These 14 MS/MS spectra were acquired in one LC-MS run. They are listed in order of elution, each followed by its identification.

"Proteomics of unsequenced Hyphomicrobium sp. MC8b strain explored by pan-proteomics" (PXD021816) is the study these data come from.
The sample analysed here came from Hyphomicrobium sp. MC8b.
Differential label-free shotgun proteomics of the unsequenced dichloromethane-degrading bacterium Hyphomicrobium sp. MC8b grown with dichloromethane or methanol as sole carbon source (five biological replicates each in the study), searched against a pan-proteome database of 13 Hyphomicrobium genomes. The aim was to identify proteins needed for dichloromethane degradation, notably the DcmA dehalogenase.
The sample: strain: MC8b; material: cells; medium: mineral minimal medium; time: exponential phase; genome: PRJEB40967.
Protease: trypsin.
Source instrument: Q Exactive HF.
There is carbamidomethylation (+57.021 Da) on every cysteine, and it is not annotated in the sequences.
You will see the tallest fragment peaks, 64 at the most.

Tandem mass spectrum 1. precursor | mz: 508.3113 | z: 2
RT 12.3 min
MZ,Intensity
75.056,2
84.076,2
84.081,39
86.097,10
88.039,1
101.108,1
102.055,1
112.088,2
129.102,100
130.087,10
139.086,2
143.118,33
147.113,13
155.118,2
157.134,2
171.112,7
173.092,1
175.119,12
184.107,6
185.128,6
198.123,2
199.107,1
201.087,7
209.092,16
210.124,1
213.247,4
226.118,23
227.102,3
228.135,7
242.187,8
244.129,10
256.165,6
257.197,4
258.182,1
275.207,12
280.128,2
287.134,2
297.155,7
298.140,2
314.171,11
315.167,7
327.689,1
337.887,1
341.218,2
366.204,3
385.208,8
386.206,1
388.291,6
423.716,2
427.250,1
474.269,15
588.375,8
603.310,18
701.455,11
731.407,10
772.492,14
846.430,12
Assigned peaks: 147.113 y(1), 275.207 y(2), 388.291 y(3), 588.375 y(5), 701.455 y(6), 772.492 y(7), 244.129 b(2), 315.167 b(3), 129.102 y(1)-18, 130.087 y(1)-17, 257.197 y(2)-18, 258.182 y(2)-17, 226.118 b(2)-18, 227.102 b(2)-17, 297.155 b(3)-18, 298.140 b(3)-17, 88.039 a(1), 256.165 int. ALA, 314.171 int. LAE, 385.208 int. ALAE, 84.081 immonium K-17, 86.097 immonium L/I, 101.108 immonium K, 102.055 immonium E
Possible sequences:
- DKALAELKK, probability 99%
Chemical formula: C45H82N12O14; Precursor neutral mass: 1014.608 Da
Looks chimeric with: GIDKEAVER (2+), giving 171.112 b(2), 175.119 y(1), 474.269 y(4), 603.310 y(5), 731.407 y(6), 846.430 y(7)

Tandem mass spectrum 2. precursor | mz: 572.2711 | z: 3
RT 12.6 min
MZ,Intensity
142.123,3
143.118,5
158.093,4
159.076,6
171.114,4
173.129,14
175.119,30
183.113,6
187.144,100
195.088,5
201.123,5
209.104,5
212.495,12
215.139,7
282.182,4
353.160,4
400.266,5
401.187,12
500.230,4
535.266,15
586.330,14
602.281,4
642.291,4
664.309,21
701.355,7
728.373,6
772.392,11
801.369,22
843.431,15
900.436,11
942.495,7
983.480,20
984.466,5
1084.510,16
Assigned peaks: 175.119 y(1), 535.266 y(4), 664.309 y(5), 801.369 y(6), 401.187 y(6)^2+, 900.436 y(7), 215.139 b(2), 158.093 y(1)-17, 187.144 a(2), 353.160 int. TNH
Possible sequences:
- TITNHTM(+15.99)VHEQMTR, probability 90%
Chemical formula: C69H115N23O24S2; Precursor neutral mass: 1713.791 Da

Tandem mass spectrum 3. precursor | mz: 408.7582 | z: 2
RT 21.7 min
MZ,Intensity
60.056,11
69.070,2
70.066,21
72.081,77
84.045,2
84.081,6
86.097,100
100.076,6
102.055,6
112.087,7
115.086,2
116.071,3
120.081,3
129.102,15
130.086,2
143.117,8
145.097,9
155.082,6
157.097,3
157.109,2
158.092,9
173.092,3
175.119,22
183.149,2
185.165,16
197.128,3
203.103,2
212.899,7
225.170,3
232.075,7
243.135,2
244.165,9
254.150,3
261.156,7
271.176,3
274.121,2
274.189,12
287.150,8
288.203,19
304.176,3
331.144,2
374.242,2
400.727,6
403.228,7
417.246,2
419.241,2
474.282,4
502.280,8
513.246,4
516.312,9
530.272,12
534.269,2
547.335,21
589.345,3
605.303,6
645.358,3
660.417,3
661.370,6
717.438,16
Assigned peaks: 244.165 y(2), 547.335 y(4), 660.417 y(5), 717.438 y(6), 157.097 b(2), 417.246 b(4), 130.086 y(1)-17, 129.102 a(2), 304.176 int. FR, 474.282 int. GIFR, 70.066 immonium P, 72.081 immonium V, 84.081 immonium K-17, 86.097 immonium L/I, 112.087 immonium R-17, 120.081 immonium F
Possible sequences:
- VGIFRPK, probability 98%
Chemical formula: C39H65N11O8; Precursor neutral mass: 815.502 Da

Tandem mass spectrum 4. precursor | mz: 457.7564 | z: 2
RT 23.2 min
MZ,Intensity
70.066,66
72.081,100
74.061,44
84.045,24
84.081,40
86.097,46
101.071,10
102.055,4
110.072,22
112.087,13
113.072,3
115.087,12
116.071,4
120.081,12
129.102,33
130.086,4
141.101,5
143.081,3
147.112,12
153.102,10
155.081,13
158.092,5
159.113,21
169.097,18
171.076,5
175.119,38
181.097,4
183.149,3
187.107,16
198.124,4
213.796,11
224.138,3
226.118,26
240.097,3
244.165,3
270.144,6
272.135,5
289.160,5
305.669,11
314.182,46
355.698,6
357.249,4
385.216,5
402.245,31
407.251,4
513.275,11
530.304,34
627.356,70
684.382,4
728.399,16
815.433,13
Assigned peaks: 175.119 y(1), 289.160 y(2), 402.245 y(3), 530.304 y(4), 627.356 y(5), 314.182 y(5)^2+, 728.399 y(6), 815.433 y(7), 187.107 b(2), 158.092 y(1)-17, 272.135 y(2)-17, 385.216 y(3)-17, 305.669 y(5)-17^2+, 355.698 y(6)-18^2+, 169.097 b(2)-18, 270.144 b(3)-18, 159.113 a(2), 198.124 int. PQ-28, 226.118 int. PQ, 70.066 immonium P, 72.081 immonium V, 74.061 immonium T, 84.045 immonium Q-17, 86.097 immonium L/I, 101.071 immonium Q, 112.087 immonium R-17
Possible sequences:
- VSTPQLNR, probability 99%
Chemical formula: C38H67N13O13; Precursor neutral mass: 913.498 Da

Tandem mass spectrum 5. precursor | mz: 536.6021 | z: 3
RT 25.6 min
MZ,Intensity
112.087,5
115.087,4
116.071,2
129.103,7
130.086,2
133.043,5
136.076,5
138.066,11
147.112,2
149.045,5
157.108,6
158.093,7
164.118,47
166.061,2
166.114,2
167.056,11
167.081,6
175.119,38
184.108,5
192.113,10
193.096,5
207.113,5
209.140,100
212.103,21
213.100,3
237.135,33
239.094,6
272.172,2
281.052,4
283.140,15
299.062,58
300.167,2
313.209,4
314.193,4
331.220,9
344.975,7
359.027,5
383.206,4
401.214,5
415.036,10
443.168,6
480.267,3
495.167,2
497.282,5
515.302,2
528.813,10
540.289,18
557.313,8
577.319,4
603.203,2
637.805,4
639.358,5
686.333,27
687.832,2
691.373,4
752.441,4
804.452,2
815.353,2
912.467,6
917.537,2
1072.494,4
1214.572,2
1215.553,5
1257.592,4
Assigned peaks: 175.119 y(1), 331.220 y(2), 166.114 y(2)^2+, 557.313 y(4), 637.805 y(10)^2+, 686.333 y(11)^2+, 237.135 b(2), 157.108 y(1)-18, 158.093 y(1)-17, 313.209 y(2)-18, 314.193 y(2)-17, 540.289 y(4)-17, 639.358 y(5)-17, 752.441 y(6)-17, 912.467 y(7)-17, 1072.494 y(8)-17, 1257.592 y(10)-17, 209.140 a(2), 184.108 int. PN-28, 212.103 int. PN, 283.140 int. PNA, 383.206 int. PER, 443.168 int. PNAC, 603.203 int. PNACC, 112.087 immonium R-17, 133.043 immonium C(cam)
Possible sequences:
- HVPNACCLVPERR, probability 90%
Chemical formula: C66H110N24O19S2; Precursor neutral mass: 1606.784 Da

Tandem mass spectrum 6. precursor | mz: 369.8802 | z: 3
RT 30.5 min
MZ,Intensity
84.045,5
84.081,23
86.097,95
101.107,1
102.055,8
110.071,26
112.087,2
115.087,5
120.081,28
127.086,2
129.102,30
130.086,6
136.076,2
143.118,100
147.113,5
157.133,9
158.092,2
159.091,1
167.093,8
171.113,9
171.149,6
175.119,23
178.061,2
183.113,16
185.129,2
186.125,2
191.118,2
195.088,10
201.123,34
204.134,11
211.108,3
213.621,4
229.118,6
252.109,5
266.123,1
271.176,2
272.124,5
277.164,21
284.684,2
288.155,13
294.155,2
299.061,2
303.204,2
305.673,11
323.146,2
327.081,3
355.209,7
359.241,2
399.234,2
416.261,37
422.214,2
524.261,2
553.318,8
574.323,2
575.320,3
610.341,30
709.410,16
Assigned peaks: 175.119 y(1), 359.241 y(3), 416.261 y(4), 553.318 y(5), 277.164 y(5)^2+, 610.341 y(6), 305.673 y(6)^2+, 709.410 y(7), 355.209 y(7)^2+, 171.113 b(2), 158.092 y(1)-17, 271.176 y(2)-17, 399.234 y(4)-17, 143.118 a(2), 157.133 int. AL-28, 167.093 int. GH-28, 185.129 int. AL, 195.088 int. GH, 201.123 int. EV-28, 211.108 int. EV-18, 229.118 int. EV, 252.109 int. GHG, 266.123 int. HGA, 294.155 int. VGH, 323.146 int. GHGA, 84.045 immonium E-18, 86.097 immonium L/I, 102.055 immonium E, 110.071 immonium H, 112.087 immonium R-17
Possible sequences:
- GIEVVGHGALR, probability 99%
Chemical formula: C48H82N16O14; Precursor neutral mass: 1106.619 Da

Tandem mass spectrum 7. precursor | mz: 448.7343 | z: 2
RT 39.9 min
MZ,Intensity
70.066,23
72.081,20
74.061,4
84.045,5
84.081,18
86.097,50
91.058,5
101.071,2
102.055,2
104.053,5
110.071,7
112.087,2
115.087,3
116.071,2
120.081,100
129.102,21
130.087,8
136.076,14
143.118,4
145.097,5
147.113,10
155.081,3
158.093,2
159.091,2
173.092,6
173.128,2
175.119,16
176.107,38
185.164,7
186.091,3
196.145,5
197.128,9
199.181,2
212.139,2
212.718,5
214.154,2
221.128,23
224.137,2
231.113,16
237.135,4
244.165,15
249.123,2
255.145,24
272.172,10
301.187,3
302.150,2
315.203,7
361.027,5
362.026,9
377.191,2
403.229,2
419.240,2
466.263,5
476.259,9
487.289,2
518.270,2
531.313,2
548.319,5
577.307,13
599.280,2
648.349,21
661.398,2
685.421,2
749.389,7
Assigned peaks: 175.119 y(1), 272.172 y(2), 419.240 y(3), 476.259 y(4), 577.307 y(5), 648.349 y(6), 749.389 y(7), 249.123 b(2), 158.093 y(1)-17, 255.145 y(2)-17, 231.113 b(2)-18, 302.150 b(3)-18, 221.128 a(2), 145.097 int. TA-28, 155.081 int. TA-18, 173.092 int. TA, 70.066 immonium P, 74.061 immonium T, 112.087 immonium R-17, 120.081 immonium F
Possible sequences:
- FTATGFPR, probability 99%
Chemical formula: C42H61N11O11; Precursor neutral mass: 895.454 Da

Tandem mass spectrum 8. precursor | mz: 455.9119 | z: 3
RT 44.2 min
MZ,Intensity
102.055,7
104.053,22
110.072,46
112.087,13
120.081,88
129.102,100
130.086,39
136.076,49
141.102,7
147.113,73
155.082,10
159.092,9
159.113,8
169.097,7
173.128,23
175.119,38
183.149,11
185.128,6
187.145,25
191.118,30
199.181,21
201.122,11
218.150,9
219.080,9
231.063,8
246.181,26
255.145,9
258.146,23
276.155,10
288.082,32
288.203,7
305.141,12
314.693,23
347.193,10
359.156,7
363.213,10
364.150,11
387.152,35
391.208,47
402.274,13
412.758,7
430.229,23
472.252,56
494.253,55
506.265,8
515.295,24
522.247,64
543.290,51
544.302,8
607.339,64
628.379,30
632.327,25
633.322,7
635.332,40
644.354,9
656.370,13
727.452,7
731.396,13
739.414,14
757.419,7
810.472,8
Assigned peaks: 147.113 y(1), 246.181 y(2), 173.128 y(3)^2+, 402.274 y(4), 632.327 y(6), 731.396 y(7), 391.208 b(3), 522.247 b(4), 635.332 b(5), 129.102 y(1)-18, 130.086 y(1)-17, 363.213 a(3), 494.253 a(4), 607.339 a(5), 288.082 int. DDG, 387.152 int. VDDG, 104.053 immonium M, 112.087 immonium R-17, 136.076 immonium Y
Possible sequences:
- RYAMLVDDGVVK, probability 99%
Chemical formula: C60H100N16O18S; Precursor neutral mass: 1364.714 Da

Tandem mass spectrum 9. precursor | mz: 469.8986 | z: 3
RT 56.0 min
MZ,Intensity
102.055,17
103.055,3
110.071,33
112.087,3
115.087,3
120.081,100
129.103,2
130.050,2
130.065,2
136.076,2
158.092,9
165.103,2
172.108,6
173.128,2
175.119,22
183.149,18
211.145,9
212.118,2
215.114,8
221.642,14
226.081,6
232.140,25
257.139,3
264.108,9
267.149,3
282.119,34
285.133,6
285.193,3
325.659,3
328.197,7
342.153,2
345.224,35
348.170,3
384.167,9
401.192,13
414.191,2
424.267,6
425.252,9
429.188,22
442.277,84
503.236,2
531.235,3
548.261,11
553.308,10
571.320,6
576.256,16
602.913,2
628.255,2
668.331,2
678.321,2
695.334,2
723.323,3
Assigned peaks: 175.119 y(1), 232.140 y(2), 345.224 y(3), 442.277 y(4), 221.642 y(4)^2+, 571.320 y(5), 282.119 b(3), 429.188 b(4), 576.256 b(5), 723.323 b(6), 158.092 y(1)-17, 215.114 y(2)-17, 328.197 y(3)-17, 424.267 y(4)-18, 425.252 y(4)-17, 553.308 y(5)-18, 668.331 y(6)-17, 264.108 b(3)-18, 401.192 a(4), 548.261 a(5), 695.334 a(6), 183.149 int. PL-28, 211.145 int. PL, 257.139 int. HF-28, 285.133 int. HF, 342.153 int. GHF, 102.055 immonium E, 110.071 immonium H, 112.087 immonium R-17, 120.081 immonium F
Possible sequences:
- SGHFFFNEPLGR, probability 99%
Chemical formula: C66H90N18O17; Precursor neutral mass: 1406.674 Da

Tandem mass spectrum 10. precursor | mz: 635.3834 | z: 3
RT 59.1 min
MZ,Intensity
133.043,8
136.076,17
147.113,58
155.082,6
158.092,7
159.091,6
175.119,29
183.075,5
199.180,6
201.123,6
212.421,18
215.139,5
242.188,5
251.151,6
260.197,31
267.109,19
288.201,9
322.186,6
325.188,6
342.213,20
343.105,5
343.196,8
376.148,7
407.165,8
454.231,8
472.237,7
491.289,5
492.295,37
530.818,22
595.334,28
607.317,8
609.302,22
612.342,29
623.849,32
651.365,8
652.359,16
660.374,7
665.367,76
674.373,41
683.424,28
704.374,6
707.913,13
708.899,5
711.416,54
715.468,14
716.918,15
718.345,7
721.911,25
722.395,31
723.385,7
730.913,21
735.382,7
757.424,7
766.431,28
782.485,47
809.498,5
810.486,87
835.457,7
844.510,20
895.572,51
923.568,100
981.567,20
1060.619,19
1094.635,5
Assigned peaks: 147.113 y(1), 260.197 y(2), 715.468 y(7), 844.510 y(8), 981.567 y(9), 491.289 y(9)^2+, 612.342 b(5), 711.416 b(6), 810.486 b(7), 923.568 b(8), 1060.619 b(9), 530.818 b(9)^2+, 595.334 b(10)^2+, 623.849 b(11)^2+, 674.373 b(12)^2+, 730.913 b(13)^2+, 766.431 b(14)^2+, 242.188 y(2)-18, 665.367 b(12)-18^2+, 721.911 b(13)-18^2+, 722.395 b(13)-17^2+, 757.424 b(14)-18^2+, 199.180 a(2), 782.485 a(7), 895.572 a(8), 215.139 int. TL, 251.151 int. IH, 267.109 int. HE, 343.196 int. GTLA
Possible sequences:
- LLRDNVVIHEGTLAILK, probability 99%
Chemical formula: C86H150N24O24; Precursor neutral mass: 1903.128 Da

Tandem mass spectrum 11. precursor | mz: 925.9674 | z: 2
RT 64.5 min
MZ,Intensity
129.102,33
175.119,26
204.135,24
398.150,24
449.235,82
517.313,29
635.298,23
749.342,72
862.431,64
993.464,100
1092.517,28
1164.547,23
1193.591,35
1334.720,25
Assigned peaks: 204.135 y(2), 449.235 y(5), 635.298 y(7), 749.342 y(8), 862.431 y(9), 993.464 y(10), 1092.517 y(11), 1193.591 y(12), 129.102 y(1)-18
Possible sequences:
- LTQSDLTVMINGESGTGK, probability 90%
Chemical formula: C76H131N21O30S; Precursor neutral mass: 1849.920 Da

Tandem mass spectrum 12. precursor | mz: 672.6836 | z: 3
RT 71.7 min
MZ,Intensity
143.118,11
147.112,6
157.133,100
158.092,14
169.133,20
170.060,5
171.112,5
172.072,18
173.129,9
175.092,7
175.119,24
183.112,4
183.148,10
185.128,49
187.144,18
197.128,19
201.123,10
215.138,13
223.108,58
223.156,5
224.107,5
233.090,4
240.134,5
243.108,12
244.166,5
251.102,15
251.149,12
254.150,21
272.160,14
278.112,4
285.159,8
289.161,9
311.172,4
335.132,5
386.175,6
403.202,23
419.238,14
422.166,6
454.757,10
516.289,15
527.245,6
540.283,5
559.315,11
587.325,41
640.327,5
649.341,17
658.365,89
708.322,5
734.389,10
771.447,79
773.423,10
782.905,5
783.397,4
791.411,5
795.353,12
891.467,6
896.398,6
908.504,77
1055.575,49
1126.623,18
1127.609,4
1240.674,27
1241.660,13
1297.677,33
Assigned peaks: 175.119 y(1), 289.161 y(3), 403.202 y(4), 516.289 y(5), 587.325 y(6), 658.365 y(7), 771.447 y(8), 908.504 y(9), 454.757 y(9)^2+, 1055.575 y(10), 1126.623 y(11), 1297.677 y(13), 649.341 y(13)^2+, 734.389 y(15)^2+, 791.411 y(16)^2+, 185.128 b(2), 272.160 b(3), 158.092 y(1)-17, 386.175 y(4)-17, 782.905 y(16)-17^2+, 254.150 b(3)-18, 157.133 a(2), 244.166 a(3), 143.118 int. GL-28, 171.112 int. GL, 172.072 int. NG, 173.129 int. LS-28, 183.112 int. LS-18, 201.123 int. LS, 223.108 int. SY-28, 223.156 int. HL-28, 233.090 int. SY-18, 243.108 int. GNA, 251.102 int. SY, 251.149 int. HL, 278.112 int. YN, 335.132 int. YNG, 422.166 int. SYNG
Possible sequences:
- ALSYNGLGNAFHLAAINGGR, probability 99%
Chemical formula: C89H138N28O26; Precursor neutral mass: 2015.029 Da

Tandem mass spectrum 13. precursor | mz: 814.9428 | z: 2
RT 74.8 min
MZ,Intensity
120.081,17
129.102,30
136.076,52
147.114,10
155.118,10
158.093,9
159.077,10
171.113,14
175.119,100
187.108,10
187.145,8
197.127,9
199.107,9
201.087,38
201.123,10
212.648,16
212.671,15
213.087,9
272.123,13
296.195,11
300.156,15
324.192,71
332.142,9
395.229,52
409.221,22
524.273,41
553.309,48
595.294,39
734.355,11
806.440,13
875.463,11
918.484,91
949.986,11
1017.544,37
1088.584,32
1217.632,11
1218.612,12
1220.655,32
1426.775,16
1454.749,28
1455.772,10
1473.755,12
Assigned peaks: 175.119 y(1), 409.221 y(3), 595.294 y(5), 553.309 y(10)^2+, 324.192 b(3), 395.229 b(4), 524.273 b(5), 1220.655 b(12), 1454.749 b(14), 158.093 y(1)-17, 734.355 y(6)-17, 918.484 y(8)-17, 1017.544 y(9)-17, 1088.584 y(10)-17, 1217.632 y(11)-17, 197.127 a(2), 296.195 a(3), 1426.775 a(14), 806.440 p-17^2+, 171.113 int. VA, 201.087 int. AE, 272.123 int. AEA, 300.156 int. VAE, 136.076 immonium Y
Possible sequences:
- (-17.03)-QIVAEAVALRGEYAR, probability 90%
Chemical formula: C72H117N21O22; Precursor neutral mass: 1627.871 Da

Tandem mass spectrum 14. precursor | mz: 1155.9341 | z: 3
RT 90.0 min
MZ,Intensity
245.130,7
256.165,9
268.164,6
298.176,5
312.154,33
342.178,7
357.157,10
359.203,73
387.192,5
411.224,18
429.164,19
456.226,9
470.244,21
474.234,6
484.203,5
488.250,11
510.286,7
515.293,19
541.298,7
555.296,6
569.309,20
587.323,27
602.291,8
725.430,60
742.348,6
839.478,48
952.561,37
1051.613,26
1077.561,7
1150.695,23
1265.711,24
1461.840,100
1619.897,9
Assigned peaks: 359.203 y(3), 515.293 y(5), 725.430 y(7), 839.478 y(8), 952.561 y(9), 1150.695 y(11), 1265.711 y(12), 1461.840 y(14), 1619.897 y(16), 256.165 b(3), 474.234 b(5), 587.323 b(6), 342.178 y(3)-17, 456.226 b(5)-18, 569.309 b(6)-18, 245.130 int. MI, 268.164 int. PLG, 298.176 int. TPV, 312.154 int. PVD, 411.224 int. PVDV, 429.164 int. PSED
Possible sequences:
- GVVSMIVPSEDMPFLEDGTPVDVVLNPLGVPSR, probability 90%
Chemical formula: C154H249N37O49S2; Precursor neutral mass: 3464.780 Da